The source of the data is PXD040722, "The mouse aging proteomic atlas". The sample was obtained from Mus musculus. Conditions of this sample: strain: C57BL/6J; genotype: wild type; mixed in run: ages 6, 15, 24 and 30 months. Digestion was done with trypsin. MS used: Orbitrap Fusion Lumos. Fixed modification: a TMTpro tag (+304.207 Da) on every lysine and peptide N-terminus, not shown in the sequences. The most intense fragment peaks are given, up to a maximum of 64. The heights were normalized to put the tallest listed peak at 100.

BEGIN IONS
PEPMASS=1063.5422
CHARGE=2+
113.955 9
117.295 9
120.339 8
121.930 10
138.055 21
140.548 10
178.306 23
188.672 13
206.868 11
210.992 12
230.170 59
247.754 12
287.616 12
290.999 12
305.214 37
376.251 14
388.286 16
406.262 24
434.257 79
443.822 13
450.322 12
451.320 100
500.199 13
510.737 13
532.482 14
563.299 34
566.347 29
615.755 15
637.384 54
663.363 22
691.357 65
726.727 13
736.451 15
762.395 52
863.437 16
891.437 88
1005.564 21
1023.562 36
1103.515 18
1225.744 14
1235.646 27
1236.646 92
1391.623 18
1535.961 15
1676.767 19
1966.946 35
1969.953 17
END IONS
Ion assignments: 305.21: whole tag | 406.26: a1 | 434.26: b1 | 451.32: y1 | 500.20: internal-PDGTE | 563.30: b2 | 566.35: y2 | 637.38: y3 | 663.36: a3 | 691.36: b3 | 736.45: y4 | 762.40: b4 | 863.44: a5 | 891.44: b5 | 1023.56: y7 | 1103.52: b7 | 1235.65: y9
Best hit: EEQAEPDGTEVADK
Certainty: very strong, 99%
Molecular formula: C77[13C]14H146N18[15N]4O35 | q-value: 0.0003 | Measured neutral mass: 2125.070 Da